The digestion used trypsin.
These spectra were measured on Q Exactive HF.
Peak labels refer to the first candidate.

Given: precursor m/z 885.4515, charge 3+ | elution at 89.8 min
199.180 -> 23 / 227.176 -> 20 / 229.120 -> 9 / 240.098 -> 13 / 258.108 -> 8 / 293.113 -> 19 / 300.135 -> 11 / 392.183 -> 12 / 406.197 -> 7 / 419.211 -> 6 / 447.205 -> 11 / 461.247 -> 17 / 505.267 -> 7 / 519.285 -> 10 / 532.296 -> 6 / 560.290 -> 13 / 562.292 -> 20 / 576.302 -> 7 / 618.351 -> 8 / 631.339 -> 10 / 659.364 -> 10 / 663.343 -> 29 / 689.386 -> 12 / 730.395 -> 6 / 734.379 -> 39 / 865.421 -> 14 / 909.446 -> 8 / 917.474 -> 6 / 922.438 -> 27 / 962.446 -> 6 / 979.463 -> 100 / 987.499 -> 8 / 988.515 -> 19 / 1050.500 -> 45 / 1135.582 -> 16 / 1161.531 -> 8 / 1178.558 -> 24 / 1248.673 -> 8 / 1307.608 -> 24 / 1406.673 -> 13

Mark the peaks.
y4 = 461.247, y5 +T = 562.292, y6 +T = 663.343, y7 +A = 734.379, y8 +M = 865.421, y9 +G = 922.438, y10 +G = 979.463, y11 +A = 1050.500, y12 +Q = 1178.558, y13 +E = 1307.608, y14 +V = 1406.673, b2 +LL = 227.176, b4 +YE = 519.285, b5 +V = 618.351, b6 +A = 689.386, b8 +PM = 917.474, b9 +A = 988.515, b10 +F = 1135.582, b11 +L = 1248.673, y10-NH3 = 962.446, y12-NH3 = 1161.531, a2 = 199.180, EV internal = 229.120, EQ-H2O internal = 240.098, EQ internal = 258.108, YE internal = 293.113, APM internal = 300.135, YEV internal = 392.183, LYE internal = 406.197, PMAF internal = 447.205, LYEV internal = 505.267, PMAFL internal = 560.290

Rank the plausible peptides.
LLYEVAPMAFLVEQAGGMATTGTQR
Match confidence: high
Lower-ranked matches: none

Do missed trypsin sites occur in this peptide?
Count: 0.

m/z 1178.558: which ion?
That's y12 at m/z 1178.558, in other words the last 12 residues (QAGGMATTGTQR), charge 1+.

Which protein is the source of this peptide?
Fructose-1,6-bisphosphatase isozyme 2 (DPMN_109668, A0A9D4KB41), residues 281 to 305; number of other genes with the same peptide: 1.

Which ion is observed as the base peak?
The peak at m/z 979.463 comes from y10, that is, the last 10 residues (GGMATTGTQR), charge 1+.